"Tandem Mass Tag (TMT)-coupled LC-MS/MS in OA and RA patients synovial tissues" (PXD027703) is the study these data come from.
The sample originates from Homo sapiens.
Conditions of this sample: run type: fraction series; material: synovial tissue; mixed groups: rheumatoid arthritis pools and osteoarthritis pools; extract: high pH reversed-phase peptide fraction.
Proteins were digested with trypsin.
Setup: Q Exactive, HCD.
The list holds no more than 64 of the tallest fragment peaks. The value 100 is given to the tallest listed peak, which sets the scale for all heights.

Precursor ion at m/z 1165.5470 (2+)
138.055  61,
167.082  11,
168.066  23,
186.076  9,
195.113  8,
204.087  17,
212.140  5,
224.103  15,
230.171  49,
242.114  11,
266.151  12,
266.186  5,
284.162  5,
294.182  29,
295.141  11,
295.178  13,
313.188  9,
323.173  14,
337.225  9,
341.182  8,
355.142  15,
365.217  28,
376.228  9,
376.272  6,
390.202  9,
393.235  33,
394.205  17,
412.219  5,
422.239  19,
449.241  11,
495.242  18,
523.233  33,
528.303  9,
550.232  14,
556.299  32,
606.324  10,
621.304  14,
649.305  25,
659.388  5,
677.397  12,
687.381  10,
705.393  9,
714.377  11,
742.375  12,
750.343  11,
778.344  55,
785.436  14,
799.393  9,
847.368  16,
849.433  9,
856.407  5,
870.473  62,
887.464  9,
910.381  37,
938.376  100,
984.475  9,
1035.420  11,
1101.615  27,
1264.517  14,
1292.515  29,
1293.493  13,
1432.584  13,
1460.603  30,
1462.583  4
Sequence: [TMT6plex]-C[Carbamidomethyl]C[Carbamidomethyl]VEC[Carbamidomethyl]PPC[Carbamidomethyl]PAPPVAGPSVF (fairly high)
Monoisotopic mass: 2329.0566 Da
Explained intensity: 54%
Protein: Immunoglobulin heavy constant gamma 2 (IGHG2, P01859)
Position in protein: 102-120
Measured neutral mass: 2329.079 Da
Labelled peaks:
* 224.103 = internal GPS-H2O
* 230.171 = intact tag
* 242.114 = internal GPS
* 266.151 = internal PAP
* 284.162 = internal PSV
* 294.182 = internal PPV
* 341.182 = internal GPSV
* 355.142 = internal C[Carbamidomethyl]PP
* 365.217 = internal APPV
* 390.202 = b1
* 422.239 = internal PPVAG
* 449.241 = y4
* 523.233 = internal PPC[Carbamidomethyl]PA
* 550.232 = b2
* 621.304 = a3
* 649.305 = b3
* 778.344 = b4
* 870.473 = y9
* 910.381 = a5
* 938.376 = b5
* 1035.420 = b6
* 1264.517 = a8
* 1292.515 = b8
* 1460.603 = b10